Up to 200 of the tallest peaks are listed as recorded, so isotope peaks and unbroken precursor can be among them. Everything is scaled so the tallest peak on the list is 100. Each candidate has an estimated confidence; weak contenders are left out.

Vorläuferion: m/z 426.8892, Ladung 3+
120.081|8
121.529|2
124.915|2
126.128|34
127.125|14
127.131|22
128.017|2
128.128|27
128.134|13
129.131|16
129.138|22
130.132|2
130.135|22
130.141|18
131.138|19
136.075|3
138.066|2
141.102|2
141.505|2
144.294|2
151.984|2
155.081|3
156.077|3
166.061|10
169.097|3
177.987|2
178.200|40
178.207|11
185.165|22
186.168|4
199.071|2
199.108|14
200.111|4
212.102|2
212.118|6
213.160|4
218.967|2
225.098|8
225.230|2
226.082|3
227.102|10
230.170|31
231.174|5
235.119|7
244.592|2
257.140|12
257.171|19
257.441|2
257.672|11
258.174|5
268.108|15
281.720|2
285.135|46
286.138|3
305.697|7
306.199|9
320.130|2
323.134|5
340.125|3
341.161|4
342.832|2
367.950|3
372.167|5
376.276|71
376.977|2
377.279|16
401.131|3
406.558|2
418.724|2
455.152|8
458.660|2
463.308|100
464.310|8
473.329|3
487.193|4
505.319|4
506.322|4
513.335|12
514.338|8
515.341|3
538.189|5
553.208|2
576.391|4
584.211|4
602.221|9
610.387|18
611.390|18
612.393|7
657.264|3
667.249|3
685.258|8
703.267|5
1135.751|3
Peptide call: FHSDDTISK(tmt)
Conf.: 0.99
Also possible: none
Modifications: a TMT 6/10/11-plex tag on K9
Chemical formula: C53[13C]4H88N13[15N]O19
Monoisotopic mass: 1277.6455 Da
Precursor error: +0.2 ppm
Share of listed intensity explained: 61%
Backbone bonds with an ion: 7 of 8
Organism: Mus musculus
Precursor neutral mass: 1277.646 Da
Labelled peaks: immonium F at 120.081; tag reporter at 126.128; tag reporter at 127.125; tag reporter at 127.131; tag reporter at 128.128; tag reporter at 128.134; tag reporter at 129.131; tag reporter at 129.138; tag reporter at 130.132; tag reporter at 130.135; tag reporter at 130.141; tag reporter at 131.138; internal HS at 225.098; intact tag at 230.170; intact tag isotope at 231.174; a2 at 257.140; b2 at 285.135; b2 isotope at 286.138; internal HSD at 340.125; b3 at 372.167; y1 at 376.276; y1 isotope at 377.279; internal HSDD at 455.152; y2 at 463.308; y2 isotope at 464.310; b4 at 487.193; y3 at 576.391; b5-H2O at 584.211; b5 at 602.221; b6-H2O at 685.258; b6 at 703.267

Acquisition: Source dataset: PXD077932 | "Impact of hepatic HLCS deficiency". Sampled organism(s): Mus musculus. Sample details: run type: fraction series; material: liver; genotype: Hlcs floxed; time: 24 h fasted; tmt mix: eGFP-injected control and iCre-injected Hlcs liver knockout; fraction: 9. Proteins were digested with trypsin. Acquired on Orbitrap Fusion Lumos with HCD.